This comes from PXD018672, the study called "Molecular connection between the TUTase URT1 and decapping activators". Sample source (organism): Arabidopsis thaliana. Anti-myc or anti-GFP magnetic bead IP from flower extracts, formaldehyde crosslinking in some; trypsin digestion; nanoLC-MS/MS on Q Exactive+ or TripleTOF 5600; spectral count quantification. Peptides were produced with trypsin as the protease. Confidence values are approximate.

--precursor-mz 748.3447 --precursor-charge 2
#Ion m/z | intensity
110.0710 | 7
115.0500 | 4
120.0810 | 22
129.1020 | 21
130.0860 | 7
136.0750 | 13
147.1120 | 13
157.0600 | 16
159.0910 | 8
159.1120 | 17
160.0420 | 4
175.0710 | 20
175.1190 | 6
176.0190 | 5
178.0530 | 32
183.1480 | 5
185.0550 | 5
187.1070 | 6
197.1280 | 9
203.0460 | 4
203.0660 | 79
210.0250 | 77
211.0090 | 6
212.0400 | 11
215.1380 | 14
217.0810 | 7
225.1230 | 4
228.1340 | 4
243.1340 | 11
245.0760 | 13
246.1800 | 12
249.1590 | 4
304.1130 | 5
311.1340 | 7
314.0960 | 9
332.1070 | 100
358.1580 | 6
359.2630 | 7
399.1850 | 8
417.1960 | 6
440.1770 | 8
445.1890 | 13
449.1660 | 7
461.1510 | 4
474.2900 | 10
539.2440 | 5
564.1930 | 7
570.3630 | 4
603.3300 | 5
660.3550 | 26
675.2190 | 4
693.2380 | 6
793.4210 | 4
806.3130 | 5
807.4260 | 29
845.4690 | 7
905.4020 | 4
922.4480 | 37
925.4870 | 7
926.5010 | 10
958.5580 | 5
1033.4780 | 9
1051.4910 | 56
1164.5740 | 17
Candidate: SDEIEDFGEDIVK
Match probability: 99%
Chemical formula: C64H98N14O27; Mass error: +1.5 ppm; Bonds covered: 11 of 12; Measured neutral mass: 1494.675 Da; Termini: one end was not made by the enzyme
Interpreted peaks: 120.0810 [immonium F]; 129.1020 [y1-H2O]; 130.0860 [y1-NH3]; 147.1120 [y1]; 175.0710 [a2]; 185.0550 [b2-H2O]; 203.0660 [b2]; 215.1380 [int EI-CO]; 217.0810 [int DE-CO]; 225.1230 [int EI-H2O]; 243.1340 [int EI]; 245.0760 [int DE]; 246.1800 [y2]; 304.1130 [a3]; 314.0960 [b3-H2O]; 332.1070 [b3]; 358.1580 [int DEI]; 359.2630 [y3]; 417.1960 [a4]; 445.1890 [b4]; 449.1660 [int EDFG]; 474.2900 [y4]; 603.3300 [y5]; 660.3550 [y6]; 807.4260 [y7]; 922.4480 [y8]; 1033.4780 [y9-H2O]; 1051.4910 [y9]; 1164.5740 [y10]